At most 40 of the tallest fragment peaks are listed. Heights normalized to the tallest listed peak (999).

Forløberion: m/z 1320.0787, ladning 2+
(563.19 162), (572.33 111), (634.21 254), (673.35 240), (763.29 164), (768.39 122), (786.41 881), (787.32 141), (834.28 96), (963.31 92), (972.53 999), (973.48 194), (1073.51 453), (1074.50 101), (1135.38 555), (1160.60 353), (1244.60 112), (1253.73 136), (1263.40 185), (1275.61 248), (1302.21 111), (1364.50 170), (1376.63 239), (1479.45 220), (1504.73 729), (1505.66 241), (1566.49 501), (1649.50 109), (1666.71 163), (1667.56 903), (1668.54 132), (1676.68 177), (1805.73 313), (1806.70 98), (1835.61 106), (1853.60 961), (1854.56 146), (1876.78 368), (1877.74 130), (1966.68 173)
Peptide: [TMT6plex]-DNLTLWTSDTQGDEAEAGEGGEN[Deamidated]
Reliability: moderate
Precursor neutral mass: 2638.143 Da
Marked peaks: b6 972.53, y18 1853.60, y17 1667.56, b5 786.41, b11 1504.73, y12 1135.38, y16 1566.49, b7 1073.51, b15 1876.78, b8 1160.60, b14 1805.73, y7 634.21, b9 1275.61, b11 isotope 1505.66, b4 673.35, b10 1376.63, y15 1479.45, b6 isotope 973.48, y13 1263.40, b13 1676.68, y19 1966.68, y14 1364.50, y8 763.29, y6 563.19, y18 isotope 1854.56, b5 isotope 787.32, y17 isotope 1668.54, b15 isotope 1877.74, b5-H2O 768.39, b3 572.33, y17-H2O 1649.50, y18-H2O 1835.61, b7 isotope 1074.50, b14 isotope 1806.70, y9 834.28, y10 963.31

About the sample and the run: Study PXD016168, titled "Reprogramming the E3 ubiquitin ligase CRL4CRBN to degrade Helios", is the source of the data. Source organism: Homo sapiens. Sample details: run type: fraction series; strain: Jurkat; material: cells; health: T-cell acute lymphoblastic leukemia cell line; time: 4 hours; tmt channels: vehicle (DMSO) x3, ALV1 1 µM, ALV2 1 µM; fraction: 4. Digestion: trypsin. Fragmentation was carried out by CID, with Orbitrap Fusion Lumos as the instrument. MS2 resolution: low (0.5 m/z tolerance).